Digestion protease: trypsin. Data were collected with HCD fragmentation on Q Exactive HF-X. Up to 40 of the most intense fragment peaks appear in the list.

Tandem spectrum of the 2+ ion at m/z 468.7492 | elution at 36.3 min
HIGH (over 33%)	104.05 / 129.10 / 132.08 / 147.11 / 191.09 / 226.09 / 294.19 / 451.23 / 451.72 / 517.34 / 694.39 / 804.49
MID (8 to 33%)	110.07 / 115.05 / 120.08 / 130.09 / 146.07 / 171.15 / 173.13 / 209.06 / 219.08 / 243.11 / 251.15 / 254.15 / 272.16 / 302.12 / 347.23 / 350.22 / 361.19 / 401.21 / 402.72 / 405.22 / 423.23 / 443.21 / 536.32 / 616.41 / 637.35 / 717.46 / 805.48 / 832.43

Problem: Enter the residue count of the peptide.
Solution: 8 amino acid residues.

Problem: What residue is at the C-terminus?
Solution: Lysine, K.

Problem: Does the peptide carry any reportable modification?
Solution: No.

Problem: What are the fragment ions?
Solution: 147.11 [y1 +K], 294.19 [y2 +F], 423.23 [y3 +E], 536.32 [y4 +L], 694.39 [y6 +GT], 243.11 [b2 +NQ], 129.10 [y1-H2O], 130.09 [y1-NH3], 405.22 [y3-H2O], 402.72 [y7-H2O++], 226.09 [b2-NH3], 254.15 [GTL-H2O internal], 272.16 [GTL internal], 401.21 [GTLE internal], 120.08 [Imm-F]

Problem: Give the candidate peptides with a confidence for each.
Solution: NQGTLEFK, 99%